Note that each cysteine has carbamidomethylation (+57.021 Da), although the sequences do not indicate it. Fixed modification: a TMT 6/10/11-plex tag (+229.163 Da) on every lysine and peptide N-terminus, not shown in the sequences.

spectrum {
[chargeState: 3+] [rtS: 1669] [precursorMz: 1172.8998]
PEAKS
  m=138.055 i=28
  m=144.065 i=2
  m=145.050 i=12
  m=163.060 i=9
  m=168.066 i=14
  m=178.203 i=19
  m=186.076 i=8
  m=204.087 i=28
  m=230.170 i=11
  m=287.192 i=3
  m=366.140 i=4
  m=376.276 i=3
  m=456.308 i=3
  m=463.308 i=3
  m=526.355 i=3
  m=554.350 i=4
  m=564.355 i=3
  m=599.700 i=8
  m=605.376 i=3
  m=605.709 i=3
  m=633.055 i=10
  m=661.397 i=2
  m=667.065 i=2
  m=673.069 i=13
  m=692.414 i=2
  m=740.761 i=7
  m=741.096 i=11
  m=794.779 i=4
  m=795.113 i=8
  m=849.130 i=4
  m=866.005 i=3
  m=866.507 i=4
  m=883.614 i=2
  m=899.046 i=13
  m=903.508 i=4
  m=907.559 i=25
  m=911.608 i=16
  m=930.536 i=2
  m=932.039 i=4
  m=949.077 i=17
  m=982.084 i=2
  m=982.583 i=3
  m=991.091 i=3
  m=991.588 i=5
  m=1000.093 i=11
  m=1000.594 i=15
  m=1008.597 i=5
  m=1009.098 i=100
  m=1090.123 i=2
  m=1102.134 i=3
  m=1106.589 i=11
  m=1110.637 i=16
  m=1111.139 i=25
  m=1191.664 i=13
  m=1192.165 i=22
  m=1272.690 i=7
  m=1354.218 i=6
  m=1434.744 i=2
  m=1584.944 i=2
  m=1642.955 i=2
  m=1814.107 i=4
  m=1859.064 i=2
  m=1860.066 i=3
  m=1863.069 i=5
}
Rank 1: GPGIKPN(HexNAc2Hex8)QTSK
Assignment confidence: probable
Modifications: an N-glycan of composition HexNAc2Hex8 on N7
Theoretical neutral mass: 3515.6844 Da
Error: -1.9 ppm
Intensity explained: 68%
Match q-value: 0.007
Source protein: N-acetylglucosamine-6-sulfatase (Gns, Q8BFR4)
Protein's organism: Mus musculus
Order taken from the database: P2-I4, P6-N7
Peak annotations: 138.055 (oxonium HexNAc fragment), 144.065 (oxonium HexNAc fragment), 168.066 (oxonium HexNAc-2H2O), 186.076 (oxonium HexNAc-H2O), 204.087 (oxonium HexNAc), 230.170 (whole tag), 287.192 (b1), 366.140 (oxonium HexHexNAc), 376.276 (y1), 456.308 (b5²⁺), 463.308 (y2), 526.355 (a4), 554.350 (b4), 564.355 (y3), 605.376 (Y0³⁺), 605.709 (Y0³⁺ isotope), 673.069 (Y1³⁺), 692.414 (y4), 740.761 (Y2³⁺), 741.096 (Y2³⁺ isotope), 794.779 (Y3³⁺), 795.113 (Y3³⁺ isotope), 883.614 (a5), 903.508 (y6), 907.559 (Y0²⁺), 911.608 (b5), 1009.098 (Y1²⁺), 1110.637 (Y2²⁺), 1111.139 (Y2²⁺ isotope), 1191.664 (Y3²⁺), 1192.165 (Y3²⁺ isotope), 1272.690 (Y4²⁺), 1814.107 (Y0)

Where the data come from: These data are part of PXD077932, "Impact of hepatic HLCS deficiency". The sample was prepared from Mus musculus. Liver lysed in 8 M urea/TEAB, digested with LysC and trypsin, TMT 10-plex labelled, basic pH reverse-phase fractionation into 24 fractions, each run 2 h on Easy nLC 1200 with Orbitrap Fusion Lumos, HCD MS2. The sample: run type: fraction series; material: liver; genotype: Hlcs floxed; time: 24 h fasted; tmt mix: eGFP-injected control and iCre-injected Hlcs liver knockout; fraction: 8. Proteolysis was carried out with trypsin. Setup: Orbitrap Fusion Lumos, HCD.